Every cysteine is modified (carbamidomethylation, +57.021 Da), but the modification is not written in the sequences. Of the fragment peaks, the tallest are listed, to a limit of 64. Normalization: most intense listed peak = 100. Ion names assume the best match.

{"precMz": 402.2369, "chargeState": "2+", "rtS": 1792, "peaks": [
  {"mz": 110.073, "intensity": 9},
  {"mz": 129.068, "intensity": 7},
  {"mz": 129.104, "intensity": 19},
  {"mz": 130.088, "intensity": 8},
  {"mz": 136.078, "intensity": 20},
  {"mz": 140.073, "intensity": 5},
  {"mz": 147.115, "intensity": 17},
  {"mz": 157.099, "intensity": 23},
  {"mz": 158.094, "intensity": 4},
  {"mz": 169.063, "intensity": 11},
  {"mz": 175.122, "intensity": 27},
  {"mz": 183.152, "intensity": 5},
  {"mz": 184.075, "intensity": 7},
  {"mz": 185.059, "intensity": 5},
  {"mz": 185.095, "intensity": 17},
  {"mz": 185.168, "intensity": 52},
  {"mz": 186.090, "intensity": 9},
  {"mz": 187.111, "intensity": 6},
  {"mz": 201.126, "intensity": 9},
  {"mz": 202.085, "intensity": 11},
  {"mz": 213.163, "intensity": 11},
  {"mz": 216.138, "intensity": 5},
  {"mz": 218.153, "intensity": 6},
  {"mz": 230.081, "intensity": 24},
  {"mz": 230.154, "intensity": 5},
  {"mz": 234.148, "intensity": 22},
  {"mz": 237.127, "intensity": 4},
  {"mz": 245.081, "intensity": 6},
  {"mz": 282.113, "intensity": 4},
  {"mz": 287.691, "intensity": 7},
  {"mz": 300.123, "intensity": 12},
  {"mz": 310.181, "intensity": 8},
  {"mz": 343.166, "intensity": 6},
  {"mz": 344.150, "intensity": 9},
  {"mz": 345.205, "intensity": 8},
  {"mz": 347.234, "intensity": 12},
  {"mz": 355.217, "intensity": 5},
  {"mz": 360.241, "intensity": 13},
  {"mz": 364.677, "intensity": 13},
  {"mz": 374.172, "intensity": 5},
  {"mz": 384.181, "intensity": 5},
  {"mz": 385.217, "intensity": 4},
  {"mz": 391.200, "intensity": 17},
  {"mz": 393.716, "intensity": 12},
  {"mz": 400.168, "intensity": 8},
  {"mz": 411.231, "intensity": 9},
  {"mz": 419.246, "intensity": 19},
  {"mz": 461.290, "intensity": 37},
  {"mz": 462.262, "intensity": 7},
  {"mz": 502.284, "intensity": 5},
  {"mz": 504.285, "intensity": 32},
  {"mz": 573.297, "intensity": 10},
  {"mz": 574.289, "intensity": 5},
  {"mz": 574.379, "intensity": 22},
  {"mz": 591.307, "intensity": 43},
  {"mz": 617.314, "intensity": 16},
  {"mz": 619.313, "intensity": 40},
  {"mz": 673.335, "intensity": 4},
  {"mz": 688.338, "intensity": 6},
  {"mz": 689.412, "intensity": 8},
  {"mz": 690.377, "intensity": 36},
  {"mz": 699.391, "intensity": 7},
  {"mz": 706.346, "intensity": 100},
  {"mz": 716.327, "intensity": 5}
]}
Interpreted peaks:
| m/z | ion |
|---|---|
| 147.115 | y_1 |
| 234.148 | y_2 |
| 347.234 | y_3 |
| 462.262 | y_4 |
| 591.307 | y_5 |
| 690.377 | y_6 |
| 213.163 | b_2 |
| 129.104 | y_1-H2O |
| 130.088 | y_1-NH3 |
| 216.138 | y_2-H2O |
| 573.297 | y_5-H2O |
| 185.168 | a_2 |
| 344.150 | internal VED |
Top candidate: IVEDISK
Reliability: 0.99
Other contenders: none in contention
Modified residues: none
Molecular formula: C35H62N8O13
Monoisotopic mass: 802.4436 Da
Precursor mass error: +19.4 ppm
Explained intensity: 28%
Protein: GTP cyclohydrolase 1 (folE, A0A1D2KB87)
Organism: Brochothrix thermosphacta
Order not shown by the fragments: none

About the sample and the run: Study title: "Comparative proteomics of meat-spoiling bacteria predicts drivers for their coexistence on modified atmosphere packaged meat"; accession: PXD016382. Proteins were digested with trypsin. Note that the data were acquired on Q Exactive HF-X with HCD fragmentation.